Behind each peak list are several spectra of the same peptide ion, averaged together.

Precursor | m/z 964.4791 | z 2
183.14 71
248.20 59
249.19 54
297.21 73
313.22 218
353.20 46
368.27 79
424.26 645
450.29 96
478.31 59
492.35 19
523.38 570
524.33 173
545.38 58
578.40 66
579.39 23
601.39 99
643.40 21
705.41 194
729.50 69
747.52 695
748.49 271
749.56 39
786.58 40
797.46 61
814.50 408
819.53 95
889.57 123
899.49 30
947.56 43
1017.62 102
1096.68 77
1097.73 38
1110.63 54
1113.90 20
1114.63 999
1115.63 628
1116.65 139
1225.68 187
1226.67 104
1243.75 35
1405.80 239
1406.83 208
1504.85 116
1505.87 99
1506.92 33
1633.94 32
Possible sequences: {"ASHQVYQPGAAAPISSTDK": "high"}
Modified residues: none; Bonds covered: 8 of 18
Ions assigned: [(450.29, "y4"), (747.52, "y7 +PIS"), (889.57, "y9 +AA"), (1017.62, "y11 +GA"), (1114.63, "y12 +P"), (1405.80, "y14 +YQ"), (1504.85, "y15 +V"), (424.26, "b4"), (523.38, "b5 +V"), (814.50, "b7 +YQ"), (1110.63, "b11"), (729.50, "y7-H2O"), (1096.68, "y12-H2O"), (1225.68, "y13-NH3"), (797.46, "b7-NH3"), (786.58, "a7"), (524.33, "b5 13C"), (748.49, "y7 13C"), (1115.63, "y12 13C"), (1226.67, "y13-NH3 13C"), (1406.83, "y14 13C"), (1505.87, "y15 13C")]

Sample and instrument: Derived from Zea mays. Fragment ions were generated by HCD. Expect fragment mass errors of up to 0.5 m/z.